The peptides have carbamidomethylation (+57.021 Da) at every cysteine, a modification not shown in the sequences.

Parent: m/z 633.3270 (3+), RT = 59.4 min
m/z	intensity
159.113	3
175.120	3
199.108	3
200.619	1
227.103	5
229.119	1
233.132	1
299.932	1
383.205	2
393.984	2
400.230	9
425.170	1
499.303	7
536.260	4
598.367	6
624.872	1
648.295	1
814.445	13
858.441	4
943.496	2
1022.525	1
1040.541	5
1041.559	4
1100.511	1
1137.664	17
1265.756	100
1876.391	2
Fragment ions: a2 at 159.113; y1 at 175.120; y3++ at 200.619; y3-NH3 at 383.205; y3 at 400.230; y4 at 499.303; y5 at 598.367; b6 at 648.295; y7 at 814.445; b8 at 858.441; y8 at 943.496; y9-H2O at 1022.525; y9 at 1040.541
Peptide: SVGFQEPLPESEVVPQR (prob. 0.99)
Monoisotopic mass: 1896.9581 Da; Precursor mass error: +0.5 ppm; Matched intensity: 28%; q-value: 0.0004; Precursor neutral mass: 1896.959 Da

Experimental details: organism=Paramecium tetraurelia. Peptides were generated by digestion with trypsin. Acquired on timsTOF Pro 2.